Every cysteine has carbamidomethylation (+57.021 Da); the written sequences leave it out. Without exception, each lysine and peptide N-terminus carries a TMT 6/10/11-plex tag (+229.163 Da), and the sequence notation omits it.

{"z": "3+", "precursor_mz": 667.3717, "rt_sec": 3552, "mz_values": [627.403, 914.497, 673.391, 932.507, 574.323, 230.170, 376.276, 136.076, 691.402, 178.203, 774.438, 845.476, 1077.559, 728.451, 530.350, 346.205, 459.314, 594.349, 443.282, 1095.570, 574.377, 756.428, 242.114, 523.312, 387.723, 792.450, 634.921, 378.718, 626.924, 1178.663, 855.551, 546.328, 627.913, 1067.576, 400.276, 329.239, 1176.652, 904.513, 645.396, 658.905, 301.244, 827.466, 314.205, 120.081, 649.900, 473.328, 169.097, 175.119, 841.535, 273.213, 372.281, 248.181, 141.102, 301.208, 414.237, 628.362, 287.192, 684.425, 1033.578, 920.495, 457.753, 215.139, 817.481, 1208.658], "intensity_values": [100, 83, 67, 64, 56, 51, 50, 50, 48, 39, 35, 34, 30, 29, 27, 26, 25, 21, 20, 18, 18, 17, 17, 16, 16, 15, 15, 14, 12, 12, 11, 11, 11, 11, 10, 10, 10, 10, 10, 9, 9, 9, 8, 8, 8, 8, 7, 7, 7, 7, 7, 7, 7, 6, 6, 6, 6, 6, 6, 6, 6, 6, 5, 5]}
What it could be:
- VNMVTASYITPAM(ox)K, probability 99%
Modifications: oxidation on M13; Elemental formula: C83[13C]8H152N18[15N]2O25S2; Mass error: +2.2 ppm; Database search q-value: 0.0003; Organism: Mus musculus; Observed mass: 1999.093 Da
Labelled peaks:
- Imm-Y, 136.076
- internal PA-CO, 141.102
- internal PA, 169.097
- internal IT, 215.139
- cleaved tag, 230.170
- a1, 301.244
- y4-CH4SO++, 314.205
- b1, 329.239
- y4++, 346.205
- y1, 376.276
- y5-H2O++, 387.723
- b2, 443.282
- y2-CH4SO, 459.314
- y2, 523.312
- y3-CH4SO, 530.350
- a3, 546.328
- b3, 574.323
- y3, 594.349
- y4-CH4SO, 627.403
- a4, 645.396
- b4, 673.391
- y4, 691.402
- y5-CH4SO, 728.451
- b5-H2O, 756.428
- b5, 774.438
- y5, 792.450
- a6, 817.481
- b6-H2O, 827.466
- y6-CH4SO, 841.535
- b6, 845.476
- a7, 904.513
- b7-H2O, 914.497
- b7, 932.507
- a8, 1067.576
- b8-H2O, 1077.559
- b8, 1095.570
- b9, 1208.658

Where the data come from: The sample material stems from Mus musculus. Experimental condition: run type: fraction series; material: liver; genotype: Hlcs floxed; time: 24 h fasted; tmt mix: eGFP-injected control and iCre-injected Hlcs liver knockout; fraction: 12. Digested with trypsin. Fragmentation was carried out by HCD, with Orbitrap Fusion Lumos as the instrument.